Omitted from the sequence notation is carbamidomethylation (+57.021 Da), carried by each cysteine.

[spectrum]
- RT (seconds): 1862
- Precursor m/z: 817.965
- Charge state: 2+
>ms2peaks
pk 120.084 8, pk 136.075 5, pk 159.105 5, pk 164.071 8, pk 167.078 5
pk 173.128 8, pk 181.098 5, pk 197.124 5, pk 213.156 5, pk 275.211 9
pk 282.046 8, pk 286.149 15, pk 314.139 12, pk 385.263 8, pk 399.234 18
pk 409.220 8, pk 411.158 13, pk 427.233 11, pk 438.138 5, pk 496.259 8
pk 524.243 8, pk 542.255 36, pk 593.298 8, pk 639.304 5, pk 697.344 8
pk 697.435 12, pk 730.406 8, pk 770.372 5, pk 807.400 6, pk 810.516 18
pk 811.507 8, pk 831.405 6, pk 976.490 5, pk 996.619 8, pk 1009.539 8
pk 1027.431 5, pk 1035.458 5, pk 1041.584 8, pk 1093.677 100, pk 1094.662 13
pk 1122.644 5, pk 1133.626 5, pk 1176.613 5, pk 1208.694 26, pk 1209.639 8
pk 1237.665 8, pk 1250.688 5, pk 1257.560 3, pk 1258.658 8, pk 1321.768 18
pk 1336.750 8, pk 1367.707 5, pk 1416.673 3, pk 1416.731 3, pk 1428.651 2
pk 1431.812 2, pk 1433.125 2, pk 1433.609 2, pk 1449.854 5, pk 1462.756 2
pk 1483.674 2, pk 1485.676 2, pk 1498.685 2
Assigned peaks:
385.263 → y3 +PLR
697.435 → y6 +AQI
810.516 → y7 +L
996.619 → y9 +SV
1093.677 → y10 +P
1208.694 → y11 +D
1321.768 → y12 +L
1449.854 → y14 +GA
427.233 → b6
542.255 → b7 +D
639.304 → b8 +P
1009.539 → b12
1250.688 → b14 +QI
1431.812 → y14-18
409.220 → b6-18
524.243 → b7-18
807.400 → b10-18
399.234 → a6
Peptide call: GAGGALDPSVLAQIPLR
Est. probability: 99%
Close rivals: none in contention
Modified residues: none; Elemental formula: C72H123N21O22; Theoretical neutral mass: 1633.9152 Da; Matched intensity: 52%; Stretches of unproven order: G1-G3, G4-A5, S9-V10, Q13-I14, P15-R17

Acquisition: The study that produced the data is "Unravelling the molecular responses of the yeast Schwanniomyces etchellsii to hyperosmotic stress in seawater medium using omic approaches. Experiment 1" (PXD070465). Experimental condition: organism: Schwanniomyces etchellsii; strain: CECT 11406; material: yeast cells. Digest: trypsin. The instrument used was TripleTOF 6600+.